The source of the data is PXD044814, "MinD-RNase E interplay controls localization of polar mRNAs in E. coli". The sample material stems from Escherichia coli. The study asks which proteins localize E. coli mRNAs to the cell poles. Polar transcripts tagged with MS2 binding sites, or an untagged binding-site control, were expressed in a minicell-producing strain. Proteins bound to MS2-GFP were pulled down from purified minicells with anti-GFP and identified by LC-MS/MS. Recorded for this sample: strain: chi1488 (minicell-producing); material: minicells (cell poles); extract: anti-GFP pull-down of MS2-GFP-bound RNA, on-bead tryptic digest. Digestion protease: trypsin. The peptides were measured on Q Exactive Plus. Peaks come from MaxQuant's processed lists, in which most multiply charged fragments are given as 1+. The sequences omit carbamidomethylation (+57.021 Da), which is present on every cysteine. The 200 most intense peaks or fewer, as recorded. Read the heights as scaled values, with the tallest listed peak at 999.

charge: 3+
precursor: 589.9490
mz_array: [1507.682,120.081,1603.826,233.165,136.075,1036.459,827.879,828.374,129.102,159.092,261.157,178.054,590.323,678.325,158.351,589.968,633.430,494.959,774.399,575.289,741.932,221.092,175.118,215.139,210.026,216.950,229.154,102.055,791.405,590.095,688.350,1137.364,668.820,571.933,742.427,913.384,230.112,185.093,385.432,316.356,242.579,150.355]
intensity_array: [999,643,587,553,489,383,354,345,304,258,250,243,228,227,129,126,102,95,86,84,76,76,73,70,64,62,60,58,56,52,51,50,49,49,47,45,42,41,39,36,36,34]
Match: IFGDWLCETAAKDNK
Confidence: 0.90
PTMs: only the fixed ones | Formula: C78H118N20O25S | Theoretical neutral mass: 1766.8298 Da | Precursor mass error: -2.6 ppm | Intensity explained: 55% | Backbone bonds with an ion: 5 of 14 | Source protein: 1-deoxy-D-xylulose-5-phosphate synthase (dxs, Q8XE76) | Position in protein: 324-338 | Species: Escherichia coli | Precursor neutral mass: 1766.825 Da | Order taken from the database: G3-W5, C7-D13, N14-K15
Assignments:
* 1036.459 = y(9)
* 575.289 = y(10)²⁺
* 827.879 = y(14)²⁺
* 261.157 = b(2)
* 1507.682 = b(13)
* 129.102 = y(1)-H2O
* 233.165 = a(2)
* 102.055 = immonium E
* 120.081 = immonium F
* 159.092 = immonium W
* 828.374 = y(14)²⁺+i